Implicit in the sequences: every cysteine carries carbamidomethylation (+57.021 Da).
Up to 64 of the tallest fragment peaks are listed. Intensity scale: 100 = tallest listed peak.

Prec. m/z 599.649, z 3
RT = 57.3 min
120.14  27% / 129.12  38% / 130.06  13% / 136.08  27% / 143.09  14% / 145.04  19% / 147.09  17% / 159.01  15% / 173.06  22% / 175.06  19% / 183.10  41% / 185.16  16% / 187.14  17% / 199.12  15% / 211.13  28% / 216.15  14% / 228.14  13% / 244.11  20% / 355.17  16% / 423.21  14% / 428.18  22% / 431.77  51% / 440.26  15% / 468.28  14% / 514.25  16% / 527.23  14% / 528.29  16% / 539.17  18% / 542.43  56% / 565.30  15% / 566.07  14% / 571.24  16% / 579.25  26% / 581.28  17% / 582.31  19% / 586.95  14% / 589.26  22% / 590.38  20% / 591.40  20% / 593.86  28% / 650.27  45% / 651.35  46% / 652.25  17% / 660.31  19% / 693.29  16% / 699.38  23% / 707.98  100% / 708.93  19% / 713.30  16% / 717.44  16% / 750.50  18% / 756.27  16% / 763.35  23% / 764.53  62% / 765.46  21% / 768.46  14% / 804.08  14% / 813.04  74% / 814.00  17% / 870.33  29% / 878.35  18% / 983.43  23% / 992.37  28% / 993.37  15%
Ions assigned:
y1 +R 175.06
y4 +YQI 579.25
y5 +A 650.27
y6 +I 763.35
y7 +D 878.35
y8 +N 992.37
y11++ +DGH 651.35
y12++ +I 707.98
y13++ +L 764.53
y14++ +P 813.04
y14+++ 542.43
b2 +AT 173.06
a2 145.04
a4 355.17
a5 468.28
y9++ or b11-H2O++ 565.30
immonium Y 136.08
y8 iso1 993.37
Peptide: ATPLIDGHNDIAYQIR, probability 0.99
Mods: none | Molecular formula: C79H125N23O25 | Monoisotopic mass: 1795.9217 Da | Explained intensity: 41% | Source protein: Dipeptidase (A0A913X2U5) | Neutral mass: 1795.925 Da | Order taken from the database: A1-T2, D6-H8, Y13-I15

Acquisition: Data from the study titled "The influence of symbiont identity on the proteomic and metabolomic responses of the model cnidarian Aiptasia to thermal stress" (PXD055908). The sample comes from Exaiptasia diaphana. Conditions of this sample: material: host tissue fraction (symbionts removed). Peptides were generated by digestion with trypsin. Measured on Orbitrap Fusion Lumos (HCD). The fragment scans are low resolution (about ±0.5 m/z).